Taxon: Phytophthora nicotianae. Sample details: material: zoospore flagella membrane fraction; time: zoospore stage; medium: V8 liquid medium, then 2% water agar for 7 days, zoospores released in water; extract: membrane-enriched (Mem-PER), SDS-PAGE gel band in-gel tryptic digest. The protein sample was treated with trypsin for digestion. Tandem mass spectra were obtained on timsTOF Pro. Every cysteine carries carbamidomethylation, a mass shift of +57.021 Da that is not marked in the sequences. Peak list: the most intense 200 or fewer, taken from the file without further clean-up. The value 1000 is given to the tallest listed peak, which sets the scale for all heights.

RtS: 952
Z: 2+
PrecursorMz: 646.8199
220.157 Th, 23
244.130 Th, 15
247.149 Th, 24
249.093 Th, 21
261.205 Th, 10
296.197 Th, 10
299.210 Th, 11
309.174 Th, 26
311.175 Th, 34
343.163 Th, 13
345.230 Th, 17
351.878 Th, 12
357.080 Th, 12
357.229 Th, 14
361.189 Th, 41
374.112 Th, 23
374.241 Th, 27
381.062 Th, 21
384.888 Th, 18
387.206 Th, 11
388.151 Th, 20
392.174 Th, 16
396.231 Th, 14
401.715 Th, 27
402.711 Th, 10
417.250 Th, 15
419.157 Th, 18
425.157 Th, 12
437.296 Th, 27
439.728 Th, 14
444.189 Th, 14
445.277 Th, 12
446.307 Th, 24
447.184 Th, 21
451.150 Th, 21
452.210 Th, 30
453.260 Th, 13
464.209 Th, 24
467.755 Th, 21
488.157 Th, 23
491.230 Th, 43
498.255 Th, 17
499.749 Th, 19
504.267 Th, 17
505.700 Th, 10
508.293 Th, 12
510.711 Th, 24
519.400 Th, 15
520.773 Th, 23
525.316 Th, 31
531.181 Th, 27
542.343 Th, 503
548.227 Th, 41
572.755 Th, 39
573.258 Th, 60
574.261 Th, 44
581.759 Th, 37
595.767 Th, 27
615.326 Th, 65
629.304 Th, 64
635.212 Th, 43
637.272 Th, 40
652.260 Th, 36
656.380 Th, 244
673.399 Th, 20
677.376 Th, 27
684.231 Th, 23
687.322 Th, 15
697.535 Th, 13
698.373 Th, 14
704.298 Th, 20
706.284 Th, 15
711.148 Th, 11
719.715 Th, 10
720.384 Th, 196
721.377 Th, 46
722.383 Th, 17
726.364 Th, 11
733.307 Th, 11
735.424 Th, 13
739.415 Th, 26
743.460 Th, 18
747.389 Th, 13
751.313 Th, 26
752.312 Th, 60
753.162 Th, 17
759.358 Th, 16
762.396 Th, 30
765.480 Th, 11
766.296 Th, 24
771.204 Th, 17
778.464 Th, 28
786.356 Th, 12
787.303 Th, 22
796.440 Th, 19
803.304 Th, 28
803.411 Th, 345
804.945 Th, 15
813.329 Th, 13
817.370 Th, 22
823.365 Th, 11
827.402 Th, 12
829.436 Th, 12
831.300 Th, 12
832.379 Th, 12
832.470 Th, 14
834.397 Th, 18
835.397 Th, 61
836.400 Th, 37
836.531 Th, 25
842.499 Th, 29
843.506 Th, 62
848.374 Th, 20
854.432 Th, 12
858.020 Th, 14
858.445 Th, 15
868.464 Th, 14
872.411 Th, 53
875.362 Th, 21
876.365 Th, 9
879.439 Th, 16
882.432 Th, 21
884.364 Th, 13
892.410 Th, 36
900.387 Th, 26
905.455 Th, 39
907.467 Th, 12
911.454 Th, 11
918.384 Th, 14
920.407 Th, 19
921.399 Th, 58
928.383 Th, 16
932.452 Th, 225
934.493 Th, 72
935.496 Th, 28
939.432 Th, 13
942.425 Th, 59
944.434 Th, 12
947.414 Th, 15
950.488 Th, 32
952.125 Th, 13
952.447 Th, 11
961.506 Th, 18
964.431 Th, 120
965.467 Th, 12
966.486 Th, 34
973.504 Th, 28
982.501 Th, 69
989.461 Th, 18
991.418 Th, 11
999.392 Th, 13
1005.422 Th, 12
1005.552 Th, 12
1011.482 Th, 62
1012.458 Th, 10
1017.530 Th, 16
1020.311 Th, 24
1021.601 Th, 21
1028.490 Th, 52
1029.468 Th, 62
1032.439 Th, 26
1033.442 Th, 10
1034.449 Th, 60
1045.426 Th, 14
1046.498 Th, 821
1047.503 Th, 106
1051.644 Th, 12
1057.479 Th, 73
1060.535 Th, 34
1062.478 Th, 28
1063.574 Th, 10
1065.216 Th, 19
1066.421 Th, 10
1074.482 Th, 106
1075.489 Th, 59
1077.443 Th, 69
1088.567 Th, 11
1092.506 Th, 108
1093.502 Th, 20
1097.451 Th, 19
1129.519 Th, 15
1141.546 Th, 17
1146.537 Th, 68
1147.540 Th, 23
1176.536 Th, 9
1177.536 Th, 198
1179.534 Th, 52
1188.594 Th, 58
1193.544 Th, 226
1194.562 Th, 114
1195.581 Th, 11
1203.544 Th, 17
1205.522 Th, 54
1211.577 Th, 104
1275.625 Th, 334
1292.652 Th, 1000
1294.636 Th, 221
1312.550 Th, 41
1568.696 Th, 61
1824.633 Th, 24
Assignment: VFNEM(+15.99)NPANIK
P(correct): 99%
Other contenders: -
PTMs: oxidation on M5; Molecular formula: C56H89N15O18S; Calculated mass: 1291.6231 Da; Mass error: +1.7 ppm; Intensity explained: 32%
Peak identities: 247.15 b2; 361.19 b3; 374.24 y3; 445.28 y4; 525.32 y5-NH3; 542.34 y5; 637.27 b5; 656.38 y6; 733.31 b6-H2O; 739.42 y7-CH4SO; 751.31 b6; 803.41 y7; 848.37 b7; 932.45 y8; 982.50 y9-CH4SO; 1028.49 y9-H2O; 1029.47 y9-NH3; 1046.50 y9; 1047.50 y9 M+1; 1129.52 b10-NH3; 1146.54 b10; 1147.54 b10 M+1; 1176.54 y10-NH3; 1193.54 y10